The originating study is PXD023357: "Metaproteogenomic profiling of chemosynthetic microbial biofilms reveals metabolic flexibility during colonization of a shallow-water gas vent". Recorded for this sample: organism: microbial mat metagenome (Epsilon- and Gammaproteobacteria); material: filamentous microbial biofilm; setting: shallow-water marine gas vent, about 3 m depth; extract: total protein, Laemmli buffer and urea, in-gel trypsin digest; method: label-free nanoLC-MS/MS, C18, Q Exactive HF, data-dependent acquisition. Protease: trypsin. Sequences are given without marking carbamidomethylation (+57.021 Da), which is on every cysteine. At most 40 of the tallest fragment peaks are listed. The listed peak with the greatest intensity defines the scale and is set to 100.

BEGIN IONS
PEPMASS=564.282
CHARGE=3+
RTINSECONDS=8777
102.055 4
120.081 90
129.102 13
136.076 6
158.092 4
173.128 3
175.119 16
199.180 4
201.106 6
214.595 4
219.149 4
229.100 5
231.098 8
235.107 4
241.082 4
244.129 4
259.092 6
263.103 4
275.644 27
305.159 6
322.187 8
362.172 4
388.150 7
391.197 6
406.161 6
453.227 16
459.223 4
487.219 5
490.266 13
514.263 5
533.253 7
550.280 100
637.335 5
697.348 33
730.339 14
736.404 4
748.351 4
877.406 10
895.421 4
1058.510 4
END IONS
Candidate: EEFVKDFVFPMFR (99%)
Modifications: none
Calculated mass: 1689.8225 Da
Bond coverage: 10 of 12
Neutral mass: 1689.824 Da
Order taken from the database: V4-K5
Explained peaks:
| m/z | ion |
|---|---|
| 102.055 | a1 |
| 120.081 | imm(F) |
| 158.092 | y1-NH3 |
| 175.119 | y1 |
| 201.106 | int PM-CO |
| 229.100 | int PM |
| 231.098 | a2 |
| 235.107 | int DF-CO |
| 241.082 | b2-H2O |
| 244.129 | int KD |
| 259.092 | b2 |
| 263.103 | int DF |
| 275.644 | y4^2 |
| 305.159 | y2-NH3 |
| 322.187 | y2 |
| 362.172 | int DFV |
| 388.150 | b3-H2O |
| 391.197 | int KDF |
| 406.161 | b3 |
| 453.227 | y3 |
| 487.219 | b4-H2O |
| 490.266 | int FVKD |
| 533.253 | y4-NH3 |
| 550.280 | y4 |
| 697.348 | y5 |
| 730.339 | b6-H2O |
| 748.351 | b6 |
| 877.406 | b7-H2O |
| 895.421 | b7 |
| 1058.510 | y8 |